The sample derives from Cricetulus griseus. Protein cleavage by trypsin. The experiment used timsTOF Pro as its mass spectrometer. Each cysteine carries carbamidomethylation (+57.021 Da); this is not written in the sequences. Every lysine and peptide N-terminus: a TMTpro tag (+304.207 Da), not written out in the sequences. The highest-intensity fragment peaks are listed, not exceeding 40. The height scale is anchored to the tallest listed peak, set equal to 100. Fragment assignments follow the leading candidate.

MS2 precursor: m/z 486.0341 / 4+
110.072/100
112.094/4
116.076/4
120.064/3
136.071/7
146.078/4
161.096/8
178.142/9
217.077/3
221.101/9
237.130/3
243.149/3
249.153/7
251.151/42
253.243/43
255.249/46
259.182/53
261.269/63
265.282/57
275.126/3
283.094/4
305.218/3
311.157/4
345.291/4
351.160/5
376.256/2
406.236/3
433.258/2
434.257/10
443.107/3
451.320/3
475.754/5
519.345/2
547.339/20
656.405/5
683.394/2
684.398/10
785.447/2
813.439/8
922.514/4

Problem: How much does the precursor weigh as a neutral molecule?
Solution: Computed: 1940.107 Da. Method: (m/z − 1.00728) × 4.

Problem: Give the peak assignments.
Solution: immonium H 110.072, b1 434.257, y1 451.320, b5 2+ 475.754, a2 519.345, b2 547.339, a3 656.405, b3 684.398, a4 785.447, b4 813.439

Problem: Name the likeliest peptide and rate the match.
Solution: ELHEHLLAQDK - 0.99

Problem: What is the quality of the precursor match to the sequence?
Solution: Referenced to the computed m/z of 486.0317, the error is +5.0 ppm.

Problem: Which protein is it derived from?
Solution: Carnitine O-palmitoyltransferase 2, mitochondrial (Cpt2, G3GTN3), residues 95 to 105.

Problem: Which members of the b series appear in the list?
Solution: b1, b2, b3, b4 and b5.